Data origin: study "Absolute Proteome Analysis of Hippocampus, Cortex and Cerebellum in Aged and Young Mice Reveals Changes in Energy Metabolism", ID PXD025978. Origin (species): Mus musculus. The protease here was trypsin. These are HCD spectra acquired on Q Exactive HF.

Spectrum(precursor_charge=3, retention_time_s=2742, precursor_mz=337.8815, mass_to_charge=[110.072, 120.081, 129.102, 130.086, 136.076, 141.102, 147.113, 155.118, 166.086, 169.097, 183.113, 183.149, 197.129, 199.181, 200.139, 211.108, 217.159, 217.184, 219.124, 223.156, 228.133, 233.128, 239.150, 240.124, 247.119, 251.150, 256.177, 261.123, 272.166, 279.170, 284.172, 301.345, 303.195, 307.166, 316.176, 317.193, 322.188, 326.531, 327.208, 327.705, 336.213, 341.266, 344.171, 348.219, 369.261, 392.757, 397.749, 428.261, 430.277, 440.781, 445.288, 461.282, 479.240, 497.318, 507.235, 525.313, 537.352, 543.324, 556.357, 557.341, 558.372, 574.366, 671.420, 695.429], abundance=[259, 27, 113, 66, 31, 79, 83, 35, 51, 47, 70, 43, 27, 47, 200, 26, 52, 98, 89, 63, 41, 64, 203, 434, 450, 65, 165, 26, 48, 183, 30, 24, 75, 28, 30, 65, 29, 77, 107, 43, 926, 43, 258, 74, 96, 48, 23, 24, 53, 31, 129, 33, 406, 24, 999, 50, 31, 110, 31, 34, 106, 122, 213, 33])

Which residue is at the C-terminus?
Lysine, symbol K.

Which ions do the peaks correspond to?
y1 at 147.113, y4 at 461.282, y5 at 574.366, y6 at 671.420, y6^2 at 336.213, y7^2 at 392.757, b2 at 228.133, y1-H2O at 129.102, y1-NH3 at 130.086, y5-H2O at 556.357, y5-NH3 at 557.341, y5-NH3^2 at 279.170, y6-H2O^2 at 327.208, y8-NH3^2 at 440.781, b2-NH3 at 211.108, a2 at 200.139, int. LRAS at 428.261, int. PLRAS at 525.313

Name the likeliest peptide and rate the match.
  NLIPLRASK [99%]
Probable second peptide in the scan: VRLPALHIAARK (4+), giving b2 at 256.177, b3 at 369.261, y4 at 445.288, b5 at 537.352, y5 at 558.372, y6 at 695.429